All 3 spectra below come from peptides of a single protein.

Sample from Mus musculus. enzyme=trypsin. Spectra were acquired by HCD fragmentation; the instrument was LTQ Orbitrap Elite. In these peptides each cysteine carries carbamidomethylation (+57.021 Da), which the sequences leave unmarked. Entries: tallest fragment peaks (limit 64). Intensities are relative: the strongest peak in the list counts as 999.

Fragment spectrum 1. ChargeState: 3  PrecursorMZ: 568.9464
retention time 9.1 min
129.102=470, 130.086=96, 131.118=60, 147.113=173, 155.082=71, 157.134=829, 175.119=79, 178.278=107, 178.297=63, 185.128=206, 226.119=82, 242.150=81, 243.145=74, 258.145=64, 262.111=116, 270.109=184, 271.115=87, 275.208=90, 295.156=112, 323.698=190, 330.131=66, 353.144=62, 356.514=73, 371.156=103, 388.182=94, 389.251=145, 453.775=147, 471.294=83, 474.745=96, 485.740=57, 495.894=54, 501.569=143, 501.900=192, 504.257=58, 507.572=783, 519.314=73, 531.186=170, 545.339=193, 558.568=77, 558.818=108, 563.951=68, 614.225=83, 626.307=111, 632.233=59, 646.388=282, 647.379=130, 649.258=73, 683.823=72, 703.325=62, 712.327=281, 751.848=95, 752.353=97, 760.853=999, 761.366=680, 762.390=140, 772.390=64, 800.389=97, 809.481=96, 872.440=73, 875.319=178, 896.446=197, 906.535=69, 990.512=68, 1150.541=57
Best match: ALPGDTCTQDTGVNKK
Certainty: firm, 99%
Fragment ions: 129.102 = y1-H2O, 130.086 = y1-NH3, 147.113 = y1, 155.082 = int(PG), 157.134 = a2, 185.128 = b2, 243.145 = int(NK), 258.145 = int(TGV), 270.109 = int(PGD), 275.208 = y2, 323.698 = y6²⁺, 371.156 = int(PGDT), 389.251 = y3, 471.294 = y4-NH3, 507.572 = y14³⁺, 531.186 = int(PGDTC), 545.339 = y5, 626.307 = y11²⁺, 632.233 = int(PGDTCT), 646.388 = y6, 683.823 = y12²⁺, 703.325 = y13-H2O²⁺, 712.327 = y13²⁺, 751.848 = y14-H2O²⁺, 752.353 = y14-H2O²⁺ M+1, 760.853 = y14²⁺, 872.440 = y8-NH3, 990.512 = y9, 1150.541 = y10

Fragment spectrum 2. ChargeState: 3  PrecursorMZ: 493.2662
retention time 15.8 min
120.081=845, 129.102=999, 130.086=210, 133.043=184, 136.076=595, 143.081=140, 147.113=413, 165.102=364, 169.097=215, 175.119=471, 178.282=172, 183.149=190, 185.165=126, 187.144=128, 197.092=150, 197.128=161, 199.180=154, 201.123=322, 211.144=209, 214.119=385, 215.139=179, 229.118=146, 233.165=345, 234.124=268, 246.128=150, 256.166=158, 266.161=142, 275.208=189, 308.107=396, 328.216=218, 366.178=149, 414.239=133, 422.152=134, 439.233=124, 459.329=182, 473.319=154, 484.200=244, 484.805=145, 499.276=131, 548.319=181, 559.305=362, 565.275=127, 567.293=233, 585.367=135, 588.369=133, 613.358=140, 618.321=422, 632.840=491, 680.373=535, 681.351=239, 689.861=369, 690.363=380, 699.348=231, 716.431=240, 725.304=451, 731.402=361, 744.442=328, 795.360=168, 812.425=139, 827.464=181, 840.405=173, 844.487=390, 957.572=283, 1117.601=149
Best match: VNFCIQQEALKK
Certainty: firm, 99%
Fragment ions: 120.081 = imm F, 129.102 = y1-H2O, 130.086 = y1-NH3, 133.043 = imm C(cam), 147.113 = y1, 197.092 = b2-NH3, 214.119 = b2, 275.208 = y2, 414.239 = y7-NH3²⁺, 422.152 = int(NFC), 459.329 = y4, 559.305 = y9²⁺, 588.369 = y5, 632.840 = y10²⁺, 681.351 = y11-NH3²⁺, 689.861 = y11²⁺, 690.363 = y11²⁺ M+1, 716.431 = y6, 827.464 = y7-NH3, 844.487 = y7, 957.572 = y8, 1117.601 = y9

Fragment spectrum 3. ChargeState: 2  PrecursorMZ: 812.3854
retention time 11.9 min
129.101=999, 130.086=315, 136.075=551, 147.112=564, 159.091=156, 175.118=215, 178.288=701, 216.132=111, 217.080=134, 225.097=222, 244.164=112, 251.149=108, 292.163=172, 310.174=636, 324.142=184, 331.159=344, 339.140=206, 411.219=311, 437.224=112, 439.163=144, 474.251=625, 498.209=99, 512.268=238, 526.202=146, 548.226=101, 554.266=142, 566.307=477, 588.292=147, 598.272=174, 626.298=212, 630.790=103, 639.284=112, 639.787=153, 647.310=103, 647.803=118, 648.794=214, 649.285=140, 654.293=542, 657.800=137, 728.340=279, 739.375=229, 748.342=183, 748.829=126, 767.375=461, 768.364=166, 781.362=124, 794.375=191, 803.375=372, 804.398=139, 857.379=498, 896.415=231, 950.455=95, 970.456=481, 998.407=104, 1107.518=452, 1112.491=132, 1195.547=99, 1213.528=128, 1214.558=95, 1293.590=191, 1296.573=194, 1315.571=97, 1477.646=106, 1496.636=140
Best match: KSDWHIESETTYK
Certainty: firm, 99%
Fragment ions: 129.101 = y1-H2O, 130.086 = y1-NH3, 136.075 = imm Y, 147.112 = y1, 159.091 = imm W, 216.132 = b2, 217.080 = int(ES), 251.149 = int(HI), 292.163 = y2-H2O, 310.174 = y2, 324.142 = int(WH), 331.159 = b3, 411.219 = y3, 437.224 = int(WHI), 512.268 = y4, 526.202 = int(SDWH), 554.266 = y9²⁺, 598.272 = b10-H2O²⁺, 626.298 = a5, 647.310 = y10²⁺, 648.794 = b11-H2O²⁺, 649.285 = b11-NH3²⁺, 654.293 = b5, 657.800 = b11²⁺, 728.340 = y6, 748.342 = y12²⁺, 767.375 = b6, 803.375 = precursor-H2O²⁺, 857.379 = y7, 896.415 = b7, 970.456 = y8, 1107.518 = y9, 1112.491 = b9, 1213.528 = b10, 1293.590 = y10, 1296.573 = b11-H2O, 1477.646 = b12

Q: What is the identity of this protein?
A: Synaptonemal complex protein 2 (Sycp2, Q9CUU3).

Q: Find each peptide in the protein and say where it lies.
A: VNFCIQQEALKK (164-175), ALPGDTCTQDTGVNKK (623-638), KSDWHIESETTYK (697-709).

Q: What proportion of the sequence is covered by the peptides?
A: The sequence coverage is 41 of 1500 residues, equal to 3%.